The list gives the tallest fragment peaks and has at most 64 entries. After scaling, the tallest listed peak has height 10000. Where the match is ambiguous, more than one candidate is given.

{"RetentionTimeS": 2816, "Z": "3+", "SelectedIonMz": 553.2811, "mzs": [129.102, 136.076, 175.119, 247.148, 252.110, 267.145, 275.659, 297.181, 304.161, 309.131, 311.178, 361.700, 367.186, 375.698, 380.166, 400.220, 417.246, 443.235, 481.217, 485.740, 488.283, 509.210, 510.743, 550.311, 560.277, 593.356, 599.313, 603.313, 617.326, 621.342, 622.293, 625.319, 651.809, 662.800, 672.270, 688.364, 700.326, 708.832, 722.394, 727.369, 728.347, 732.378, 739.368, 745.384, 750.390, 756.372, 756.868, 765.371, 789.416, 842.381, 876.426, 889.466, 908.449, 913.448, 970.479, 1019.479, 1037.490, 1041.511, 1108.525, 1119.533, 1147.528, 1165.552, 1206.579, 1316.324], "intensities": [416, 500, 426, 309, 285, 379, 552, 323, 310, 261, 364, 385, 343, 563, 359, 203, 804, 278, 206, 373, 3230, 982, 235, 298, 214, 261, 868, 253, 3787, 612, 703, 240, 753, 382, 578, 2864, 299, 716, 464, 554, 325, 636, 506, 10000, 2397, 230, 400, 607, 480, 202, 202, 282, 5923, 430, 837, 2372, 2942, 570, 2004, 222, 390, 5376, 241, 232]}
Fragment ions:
y1+ 175.119
y2+ 304.161
y3+ 417.246
y4+ 488.283
y5+ 617.326
y6+ 688.364
y7+ 745.384
y8+ 908.449
y9+ 1037.490
y10+ 1108.525
y11+ 1165.552
y12++ 651.809
y14++ 708.832
y15++ 765.371
b5++ 247.148
b6+ 550.311
b6++ 275.659
b7+ 621.342
b7++ 311.178
b8+ 750.390
b8++ 375.698
b9+ 913.448
b10+ 970.479
b10++ 485.740
b11+ 1041.511
y3-NH3+ 400.220
y5-H2O+ 599.313
y7-H2O+ 727.369
y9-H2O+ 1019.479
y15-H2O++ 756.372
b6-NH3++ 267.145
b8-H2O+ 732.378
b8-NH3++ 367.186
a7+ 593.356
a8+ 722.394
internal GGH 252.110
internal GGHG 309.131
Imm-Y 136.076
y15-H2O++ isotope 756.868
Peptide call: KIGGHGAEYGAEALER
How sure: 99%
Monoisotopic mass: 1656.8220 Da | Precursor mass error: -0.3 ppm | Matched intensity: 86% | Cleavages seen: 14 of 15 | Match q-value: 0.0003 | Measured neutral mass: 1656.821 Da | Order not fixed by the main ion series: none

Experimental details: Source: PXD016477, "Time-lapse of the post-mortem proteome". Biological source: Mus musculus. Recorded for this sample: strain: CBB6F1; material: mandible (dentary); genotype: wild type; treatment: post-mortem at 21 °C; time: 24 h post-mortem. Cleavage enzyme: trypsin. Mass spectrometer: Q Exactive.